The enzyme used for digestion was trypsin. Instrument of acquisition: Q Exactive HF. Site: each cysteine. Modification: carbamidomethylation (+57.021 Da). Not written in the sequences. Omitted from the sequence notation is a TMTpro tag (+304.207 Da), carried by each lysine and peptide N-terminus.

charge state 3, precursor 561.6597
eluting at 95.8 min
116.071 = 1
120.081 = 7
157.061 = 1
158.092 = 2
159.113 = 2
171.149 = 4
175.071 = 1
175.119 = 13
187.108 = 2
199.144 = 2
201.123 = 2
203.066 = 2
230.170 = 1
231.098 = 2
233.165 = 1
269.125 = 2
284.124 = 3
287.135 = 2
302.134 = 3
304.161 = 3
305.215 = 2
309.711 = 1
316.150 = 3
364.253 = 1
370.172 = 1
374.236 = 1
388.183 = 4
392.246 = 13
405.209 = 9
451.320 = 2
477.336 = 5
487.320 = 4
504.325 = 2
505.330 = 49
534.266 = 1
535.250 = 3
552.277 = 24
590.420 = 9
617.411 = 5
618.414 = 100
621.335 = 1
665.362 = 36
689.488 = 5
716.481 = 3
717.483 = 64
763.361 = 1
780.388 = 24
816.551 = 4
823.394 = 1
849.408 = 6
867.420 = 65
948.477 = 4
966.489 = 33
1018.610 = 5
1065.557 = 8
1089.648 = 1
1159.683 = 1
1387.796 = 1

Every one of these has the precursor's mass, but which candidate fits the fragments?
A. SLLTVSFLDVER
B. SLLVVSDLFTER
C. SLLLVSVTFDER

B (SLLVVSDLFTER). For the b and y ions, the match counts are 6 for A, 15 for B and 6 for C.

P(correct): 99%
Fragment ions:
618.414  b_3
867.420  y_7
717.483  b_4
505.330  b_2
665.362  y_5
966.489  y_8
552.277  y_4
780.388  y_6
175.119  y_1
392.246  b_1
590.420  a_3
405.209  y_3
1065.557  y_9
120.081  F immonium
849.408  y_7-H2O
477.336  a_2
1018.610  b_7
689.488  a_4
948.477  y_8-H2O
388.183  y_3-NH3
487.320  b_2-H2O
171.149  int(VV-CO)
816.551  b_5
316.150  int(SDL)
284.124  int(VSD-H2O)
302.134  int(VSD)
535.250  y_4-NH3
304.161  y_2
231.098  int(TE)
187.108  int(VS)
287.135  y_2-NH3
159.113  int(VS-CO)
305.215  cleaved tag
158.092  y_1-NH3
203.066  int(SD)
199.144  int(VV)
763.361  y_6-NH3
534.266  y_4-H2O
364.253  a_1
175.071  int(SD-CO)